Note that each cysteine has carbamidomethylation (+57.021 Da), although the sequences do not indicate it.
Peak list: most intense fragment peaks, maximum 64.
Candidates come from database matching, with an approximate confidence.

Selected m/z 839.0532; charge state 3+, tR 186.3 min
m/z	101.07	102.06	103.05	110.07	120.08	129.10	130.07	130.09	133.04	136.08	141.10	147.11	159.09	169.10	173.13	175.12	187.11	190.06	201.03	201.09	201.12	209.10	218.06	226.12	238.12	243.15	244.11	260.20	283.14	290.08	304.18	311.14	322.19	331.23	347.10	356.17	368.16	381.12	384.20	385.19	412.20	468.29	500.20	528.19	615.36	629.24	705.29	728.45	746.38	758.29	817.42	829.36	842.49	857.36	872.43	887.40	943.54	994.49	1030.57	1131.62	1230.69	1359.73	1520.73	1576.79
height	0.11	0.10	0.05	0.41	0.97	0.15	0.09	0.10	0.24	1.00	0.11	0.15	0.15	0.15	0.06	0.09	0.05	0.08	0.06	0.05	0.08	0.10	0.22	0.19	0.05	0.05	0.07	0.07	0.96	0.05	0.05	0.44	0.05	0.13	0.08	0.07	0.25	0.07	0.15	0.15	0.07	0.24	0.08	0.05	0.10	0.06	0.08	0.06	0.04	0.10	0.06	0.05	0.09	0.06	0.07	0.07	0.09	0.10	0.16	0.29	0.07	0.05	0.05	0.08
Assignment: FYGCPAGWGCEVTSTNLFHALK
Estimated probability: 0.99
Could also be: nothing close
Chemical formula: C114H163N29O32S2
Error: -3.3 ppm
Matched intensity: 84%
Cleavages seen: 16 of 21
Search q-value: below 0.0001
From protein: ABC transporter, quaternary amine uptake transporter family, substrate-binding protein (L490_3215, A0ABR4R9R4)
Protein's organism: Bordetella bronchiseptica
Order taken from the database: F1-Y2, P5-W8, G9-C10
Interpreted peaks: 102.06 -> imm. E | 110.07 -> imm. H | 120.08 -> imm. F | 129.10 -> y1-H2O | 130.09 -> y1-NH3 | 133.04 -> imm. C(cam) | 136.08 -> imm. Y | 141.10 -> internal-PA-CO | 147.11 -> y1 | 159.09 -> imm. W | 169.10 -> internal-PA | 173.13 -> internal-VT-CO | 190.06 -> internal-GC-CO | 201.12 -> internal-VT | 209.10 -> internal-HA | 218.06 -> internal-GC | 226.12 -> internal-PAG | 244.11 -> internal-GW | 260.20 -> y2 | 283.14 -> a2 | 290.08 -> internal-CE | 311.14 -> b2 | 322.19 -> internal-HAL | 331.23 -> y3 | 347.10 -> internal-GCE | 356.17 -> internal-FHA | 368.16 -> b3 | 381.12 -> internal-YGC | 412.20 -> internal-PAGW | 468.29 -> y4 | 500.20 -> a4 | 528.19 -> b4 | 615.36 -> y5 | 728.45 -> y6 | 842.49 -> y7 | 943.54 -> y8 | 994.49 -> y18²⁺ | 1030.57 -> y9 | 1131.62 -> y10 | 1230.69 -> y11 | 1359.73 -> y12 | 1576.79 -> y14

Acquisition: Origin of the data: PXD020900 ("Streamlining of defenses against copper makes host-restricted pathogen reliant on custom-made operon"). The sample was taken from Bordetella bronchiseptica. Protein digestion was performed with trypsin. Acquired on Q Exactive.